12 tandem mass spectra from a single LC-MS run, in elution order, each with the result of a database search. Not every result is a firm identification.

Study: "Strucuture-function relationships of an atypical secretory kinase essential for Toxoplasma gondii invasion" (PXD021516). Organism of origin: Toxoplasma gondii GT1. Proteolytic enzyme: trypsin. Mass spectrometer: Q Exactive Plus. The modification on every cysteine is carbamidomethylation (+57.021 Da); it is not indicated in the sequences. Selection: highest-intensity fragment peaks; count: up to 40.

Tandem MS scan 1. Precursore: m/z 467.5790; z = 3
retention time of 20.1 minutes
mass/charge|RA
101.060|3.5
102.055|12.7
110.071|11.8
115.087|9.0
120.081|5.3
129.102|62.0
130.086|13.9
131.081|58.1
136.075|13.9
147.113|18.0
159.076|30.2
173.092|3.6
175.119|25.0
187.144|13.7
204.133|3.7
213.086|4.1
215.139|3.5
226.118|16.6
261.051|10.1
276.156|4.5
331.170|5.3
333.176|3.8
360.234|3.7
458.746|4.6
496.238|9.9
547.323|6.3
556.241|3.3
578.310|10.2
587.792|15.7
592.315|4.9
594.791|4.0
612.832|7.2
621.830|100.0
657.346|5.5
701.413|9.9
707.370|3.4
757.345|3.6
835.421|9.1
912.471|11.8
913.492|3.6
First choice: SASSRPGGGPSLTAR
Estimated confidence: probable, 90%
Error: -1.2 ppm | Share of listed intensity explained: 50% | Taxon: Toxoplasma gondii
Marked peaks: 131.08 (a2); 159.08 (b2); 173.09 (int(TA)); 175.12 (y1); 187.14 (int(LT-CO)); 215.14 (int(LT)); 331.17 (int(SSR)); 547.32 (y5); 578.31 (y12^2); 612.83 (y13-H2O^2); 621.83 (y13^2); 657.35 (y14^2); 757.35 (b9)

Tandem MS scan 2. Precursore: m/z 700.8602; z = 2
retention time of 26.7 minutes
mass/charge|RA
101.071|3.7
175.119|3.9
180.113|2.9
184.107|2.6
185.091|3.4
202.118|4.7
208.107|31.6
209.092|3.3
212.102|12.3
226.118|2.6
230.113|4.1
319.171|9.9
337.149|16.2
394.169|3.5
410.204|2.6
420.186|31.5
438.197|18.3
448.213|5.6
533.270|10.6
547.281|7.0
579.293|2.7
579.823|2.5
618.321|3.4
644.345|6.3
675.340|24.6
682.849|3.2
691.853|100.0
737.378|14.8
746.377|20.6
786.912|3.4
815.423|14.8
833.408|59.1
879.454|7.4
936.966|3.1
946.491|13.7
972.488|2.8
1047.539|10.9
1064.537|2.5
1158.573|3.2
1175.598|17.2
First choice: QPQTLSAGAVESGR
Estimated confidence: confident, 99%
Error: +0.2 ppm | Share of listed intensity explained: 77% | Taxon: Toxoplasma gondii
Marked peaks: 101.07 (a1); 175.12 (y1); 202.12 (int(QT-CO)); 208.11 (b2-H2O); 209.09 (b2-NH3); 212.10 (int(QT-H2O)); 226.12 (b2); 230.11 (int(QT)); 319.17 (y3); 337.15 (b3-NH3); 438.20 (b4-NH3); 448.21 (y4); 547.28 (y5); 579.29 (y12-H2O^2); 618.32 (y6); 675.34 (y7); 691.85 (precursor-H2O^2); 746.38 (y8); 833.41 (y9); 946.49 (y10); 1047.54 (y11); 1064.54 (b11-H2O); 1158.57 (y12-NH3); 1175.60 (y12)

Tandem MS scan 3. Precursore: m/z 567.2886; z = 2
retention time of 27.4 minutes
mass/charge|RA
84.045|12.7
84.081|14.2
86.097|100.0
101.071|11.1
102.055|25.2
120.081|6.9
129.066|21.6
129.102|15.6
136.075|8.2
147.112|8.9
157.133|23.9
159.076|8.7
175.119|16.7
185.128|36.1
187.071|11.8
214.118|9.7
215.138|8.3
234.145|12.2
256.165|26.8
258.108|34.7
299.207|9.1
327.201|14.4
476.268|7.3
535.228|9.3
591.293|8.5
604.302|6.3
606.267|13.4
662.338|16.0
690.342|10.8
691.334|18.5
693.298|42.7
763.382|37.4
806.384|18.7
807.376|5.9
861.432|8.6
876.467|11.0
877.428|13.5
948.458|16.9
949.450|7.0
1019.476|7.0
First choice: AGELTADEISK
Estimated confidence: confident, 99%
Error: +1.3 ppm | Share of listed intensity explained: 48% | Taxon: Toxoplasma gondii
Marked peaks: 84.05 (immonium E-H2O); 84.08 (immonium K-NH3); 86.10 (immonium L/I); 101.07 (a2); 102.06 (immonium E); 129.07 (b2); 129.10 (y1-H2O); 147.11 (y1); 234.15 (y2); 258.11 (b3); 476.27 (y4); 591.29 (y5); 662.34 (y6); 763.38 (y7); 876.47 (y8)

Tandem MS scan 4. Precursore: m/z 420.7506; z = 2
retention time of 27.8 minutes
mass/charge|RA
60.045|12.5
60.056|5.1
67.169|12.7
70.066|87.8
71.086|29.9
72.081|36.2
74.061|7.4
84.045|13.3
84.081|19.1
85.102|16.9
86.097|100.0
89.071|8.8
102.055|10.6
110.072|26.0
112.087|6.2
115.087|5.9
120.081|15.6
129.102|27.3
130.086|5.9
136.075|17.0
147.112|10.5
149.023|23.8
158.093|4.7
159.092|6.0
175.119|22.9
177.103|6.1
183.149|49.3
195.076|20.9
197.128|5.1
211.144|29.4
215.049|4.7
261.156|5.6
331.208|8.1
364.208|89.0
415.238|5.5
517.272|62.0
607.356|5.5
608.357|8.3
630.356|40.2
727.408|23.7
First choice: IPLGEGVR
Estimated confidence: confident, 98%
Error: +0.2 ppm | Share of listed intensity explained: 65% | Taxon: Toxoplasma gondii
Marked peaks: 70.07 (immonium P); 72.08 (immonium V); 84.05 (immonium E-H2O); 86.10 (immonium L/I); 102.06 (immonium E); 112.09 (immonium R-NH3); 158.09 (y1-NH3); 175.12 (y1); 183.15 (a2); 211.14 (b2); 331.21 (y3); 364.21 (y7^2); 517.27 (y5); 630.36 (y6); 727.41 (y7)

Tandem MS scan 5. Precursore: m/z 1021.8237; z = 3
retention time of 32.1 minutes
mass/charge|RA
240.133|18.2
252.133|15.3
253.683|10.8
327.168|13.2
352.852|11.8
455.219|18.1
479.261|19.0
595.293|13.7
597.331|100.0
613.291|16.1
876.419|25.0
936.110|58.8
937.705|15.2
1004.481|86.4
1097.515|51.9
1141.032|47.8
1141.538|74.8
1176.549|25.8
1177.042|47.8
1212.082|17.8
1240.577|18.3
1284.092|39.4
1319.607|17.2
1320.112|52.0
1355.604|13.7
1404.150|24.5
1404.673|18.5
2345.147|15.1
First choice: VGTPAASGAASWGAQGAGEGAEGPTRGDGPPAGAK
Estimated confidence: probable, 90%
Error: +1.7 ppm | Share of listed intensity explained: 82% | Taxon: Toxoplasma gondii
Marked peaks: 240.13 (b3-H2O); 252.13 (int(GPP)); 327.17 (int(GTPA)); 479.26 (b6-H2O); 597.33 (y7); 876.42 (y20^2); 936.11 (y32^3); 1004.48 (y23^2); 1097.52 (y24^2); 1141.03 (y25^2); 1141.54 (y25^2 iso1); 1176.55 (b27^2); 1177.04 (b27^2 iso1); 1212.08 (y27^2); 1240.58 (y28^2); 1284.09 (y29^2); 1319.61 (y30^2); 1320.11 (y30^2 iso1)

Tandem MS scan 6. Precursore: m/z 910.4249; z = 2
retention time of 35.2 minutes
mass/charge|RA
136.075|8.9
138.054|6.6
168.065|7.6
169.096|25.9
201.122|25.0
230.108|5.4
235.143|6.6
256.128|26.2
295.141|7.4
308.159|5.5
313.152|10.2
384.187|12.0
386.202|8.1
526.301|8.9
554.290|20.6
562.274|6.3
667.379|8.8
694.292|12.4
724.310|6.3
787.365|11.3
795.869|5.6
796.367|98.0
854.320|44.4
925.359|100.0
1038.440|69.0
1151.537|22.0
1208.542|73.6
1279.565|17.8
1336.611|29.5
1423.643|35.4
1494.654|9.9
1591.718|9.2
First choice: EVPASGAGLLACCGGSTGR
Estimated confidence: confident, 99%
Error: -0.0 ppm | Share of listed intensity explained: 86% | Taxon: Toxoplasma gondii
Marked peaks: 169.10 (int(PA)); 201.12 (a2); 256.13 (int(PAS)); 308.16 (b3-H2O); 313.15 (int(PASG)); 384.19 (int(PASGA)); 694.29 (y7); 787.37 (y17-H2O^2); 796.37 (y17^2); 854.32 (y8); 925.36 (y9); 1038.44 (y10); 1151.54 (y11); 1208.54 (y12); 1279.57 (y13); 1336.61 (y14); 1423.64 (y15); 1494.65 (y16); 1591.72 (y17)

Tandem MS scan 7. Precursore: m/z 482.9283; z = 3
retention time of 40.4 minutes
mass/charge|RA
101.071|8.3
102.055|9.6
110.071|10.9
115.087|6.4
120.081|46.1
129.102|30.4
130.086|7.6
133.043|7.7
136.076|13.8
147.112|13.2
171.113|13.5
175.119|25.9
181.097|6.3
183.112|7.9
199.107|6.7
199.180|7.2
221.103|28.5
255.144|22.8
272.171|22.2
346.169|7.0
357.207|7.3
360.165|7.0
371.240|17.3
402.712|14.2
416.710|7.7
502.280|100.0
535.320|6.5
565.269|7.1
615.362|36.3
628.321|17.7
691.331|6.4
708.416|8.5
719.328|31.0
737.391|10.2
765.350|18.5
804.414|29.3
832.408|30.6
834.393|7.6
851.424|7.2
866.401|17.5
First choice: FARPSCLIMVPR
Estimated confidence: confident, 99%
Error: -0.3 ppm | Share of listed intensity explained: 60% | Taxon: Toxoplasma gondii
Marked peaks: 120.08 (immonium F); 133.04 (immonium C(cam)); 175.12 (y1); 255.14 (y2-NH3); 272.17 (y2); 357.21 (b3-H2O); 360.17 (b6^2); 371.24 (y3); 416.71 (b7^2); 502.28 (y4); 615.36 (y5); 628.32 (b11-NH3^2); 691.33 (a6); 719.33 (b6); 804.41 (a7); 832.41 (b7)

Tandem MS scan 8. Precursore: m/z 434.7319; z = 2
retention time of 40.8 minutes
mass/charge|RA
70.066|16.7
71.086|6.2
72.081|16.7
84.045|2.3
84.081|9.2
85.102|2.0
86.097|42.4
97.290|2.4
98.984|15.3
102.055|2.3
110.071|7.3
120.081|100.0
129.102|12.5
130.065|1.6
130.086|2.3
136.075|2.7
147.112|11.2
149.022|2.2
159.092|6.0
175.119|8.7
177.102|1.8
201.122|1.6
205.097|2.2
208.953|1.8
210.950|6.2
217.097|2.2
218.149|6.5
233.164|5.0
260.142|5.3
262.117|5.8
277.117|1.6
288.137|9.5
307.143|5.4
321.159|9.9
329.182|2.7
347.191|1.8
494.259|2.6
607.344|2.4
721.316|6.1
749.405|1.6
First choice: FNIFEAK
Estimated confidence: confident, 99%
Error: +0.2 ppm | Share of listed intensity explained: 59% | Taxon: Toxoplasma gondii
Marked peaks: 84.05 (immonium E-H2O); 84.08 (immonium K-NH3); 86.10 (immonium L/I); 102.06 (immonium E); 120.08 (immonium F); 129.10 (y1-H2O); 130.09 (y1-NH3); 147.11 (y1); 201.12 (y2-NH3); 218.15 (y2); 262.12 (b2); 277.12 (int(FE)); 329.18 (y3-H2O); 347.19 (y3); 494.26 (y4); 607.34 (y5)

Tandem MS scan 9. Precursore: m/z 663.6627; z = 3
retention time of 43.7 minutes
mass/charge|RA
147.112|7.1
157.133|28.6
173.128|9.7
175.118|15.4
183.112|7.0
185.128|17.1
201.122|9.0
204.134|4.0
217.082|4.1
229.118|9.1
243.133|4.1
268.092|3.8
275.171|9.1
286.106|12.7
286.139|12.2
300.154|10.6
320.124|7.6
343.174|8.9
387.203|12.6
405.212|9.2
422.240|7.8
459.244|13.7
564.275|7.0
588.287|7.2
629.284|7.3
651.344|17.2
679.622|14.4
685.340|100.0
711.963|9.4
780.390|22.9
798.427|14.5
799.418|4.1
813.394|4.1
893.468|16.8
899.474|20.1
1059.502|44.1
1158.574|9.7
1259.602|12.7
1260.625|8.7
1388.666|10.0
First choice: LADTSLETVCTLPEFHR
Estimated confidence: confident, 99%
Error: -0.5 ppm | Share of listed intensity explained: 66% | Taxon: Toxoplasma gondii
Marked peaks: 157.13 (a2); 173.13 (int(SL-CO)); 175.12 (y1); 183.11 (int(SL-H2O)); 185.13 (b2); 201.12 (int(SL)); 217.08 (int(DT)); 243.13 (int(LE)); 286.14 (y4-NH3^2); 300.15 (b3); 343.17 (y5^2); 459.24 (y3); 588.29 (y4); 685.34 (y5); 798.43 (y6); 813.39 (b8-H2O); 899.47 (y7); 1059.50 (y8); 1158.57 (y9); 1259.60 (y10); 1388.67 (y11)

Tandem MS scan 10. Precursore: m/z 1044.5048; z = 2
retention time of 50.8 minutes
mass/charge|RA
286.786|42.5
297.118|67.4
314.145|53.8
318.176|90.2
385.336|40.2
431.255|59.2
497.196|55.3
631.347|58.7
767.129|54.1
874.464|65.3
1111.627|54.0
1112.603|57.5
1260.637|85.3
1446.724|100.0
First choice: QNAEAQWSDLATAAAEIGNK
Estimated confidence: probable, 90%
Error: +1.5 ppm | Share of listed intensity explained: 72% | Taxon: Toxoplasma gondii
Marked peaks: 297.12 (b3-NH3); 314.15 (b3); 318.18 (y3); 431.26 (y4); 497.20 (b5-NH3); 631.35 (y6); 874.46 (y9); 1260.64 (y13); 1446.72 (y14)

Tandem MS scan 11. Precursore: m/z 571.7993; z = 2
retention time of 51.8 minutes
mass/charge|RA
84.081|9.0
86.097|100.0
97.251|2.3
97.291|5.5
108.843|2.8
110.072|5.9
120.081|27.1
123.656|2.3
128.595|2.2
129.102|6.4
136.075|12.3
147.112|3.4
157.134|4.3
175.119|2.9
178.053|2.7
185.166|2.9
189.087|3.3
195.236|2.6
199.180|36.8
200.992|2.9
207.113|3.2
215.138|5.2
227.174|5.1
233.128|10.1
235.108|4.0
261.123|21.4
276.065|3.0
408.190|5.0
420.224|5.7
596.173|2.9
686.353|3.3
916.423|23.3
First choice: LISFFDCLK
Estimated confidence: likely, 75%
Marked peaks: 84.08 (immonium K-NH3); 86.10 (immonium L/I); 120.08 (immonium F); 129.10 (y1-H2O); 147.11 (y1); 199.18 (a2); 207.11 (int(SF-CO)); 227.17 (b2); 235.11 (int(SF)); 276.07 (int(DC)); 420.22 (y3); 916.42 (y7)

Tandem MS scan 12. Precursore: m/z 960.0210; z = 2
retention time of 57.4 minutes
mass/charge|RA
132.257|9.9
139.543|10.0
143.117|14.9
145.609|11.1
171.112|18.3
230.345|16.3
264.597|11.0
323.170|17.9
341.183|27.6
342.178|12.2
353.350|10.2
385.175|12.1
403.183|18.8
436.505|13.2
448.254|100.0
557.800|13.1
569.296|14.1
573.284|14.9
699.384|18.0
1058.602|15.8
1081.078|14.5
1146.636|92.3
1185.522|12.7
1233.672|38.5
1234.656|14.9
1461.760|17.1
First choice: AVTSVDISPFINNLPFGK
Estimated confidence: probable, 90%
Error: +3.9 ppm | Share of listed intensity explained: 65% | Taxon: Toxoplasma gondii
Marked peaks: 143.12 (a2); 171.11 (b2); 341.18 (b4-H2O); 342.18 (int(INN)); 403.18 (int(TSVD)); 448.25 (y4); 573.28 (b6); 699.38 (int(PFINNL)); 1146.64 (y10); 1233.67 (y11); 1461.76 (y13)